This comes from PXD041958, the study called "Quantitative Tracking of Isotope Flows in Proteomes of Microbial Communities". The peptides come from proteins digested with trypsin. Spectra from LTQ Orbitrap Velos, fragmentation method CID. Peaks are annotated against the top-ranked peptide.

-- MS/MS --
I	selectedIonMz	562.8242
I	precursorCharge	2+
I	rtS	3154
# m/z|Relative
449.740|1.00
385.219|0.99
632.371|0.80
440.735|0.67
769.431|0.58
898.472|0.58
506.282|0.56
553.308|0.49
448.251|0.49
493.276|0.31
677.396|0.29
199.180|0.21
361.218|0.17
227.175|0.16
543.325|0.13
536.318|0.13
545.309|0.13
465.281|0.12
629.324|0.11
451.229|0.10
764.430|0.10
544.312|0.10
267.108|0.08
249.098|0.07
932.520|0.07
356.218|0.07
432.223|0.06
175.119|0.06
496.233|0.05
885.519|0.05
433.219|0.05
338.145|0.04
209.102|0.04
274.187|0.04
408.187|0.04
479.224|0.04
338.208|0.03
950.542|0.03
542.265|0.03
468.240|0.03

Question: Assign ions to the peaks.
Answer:
- y1, 175.12
- a2, 199.18
- HA internal, 209.10
- b2, 227.18
- EH-H2O internal, 249.10
- EH internal, 267.11
- y2, 274.19
- EHA internal, 338.15
- b3-H2O, 338.21
- b3, 356.22
- y3, 361.22
- y7++, 385.22
- y8-H2O++, 440.74
- y4, 448.25
- y8++, 449.74
- LEHA internal, 451.23
- a4, 465.28
- b4, 493.28
- y9++, 506.28
- y5-H2O, 543.33
- y5-NH3, 544.31
- y6, 632.37
- b6, 677.40
- b7, 764.43
- y7, 769.43
- y8, 898.47
- b9-H2O, 932.52

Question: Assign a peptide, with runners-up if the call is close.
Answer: ILEHALSSVR (prob. 0.99)

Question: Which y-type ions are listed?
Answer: y1, y2, y3, y4, y6, y7, y8 and y9.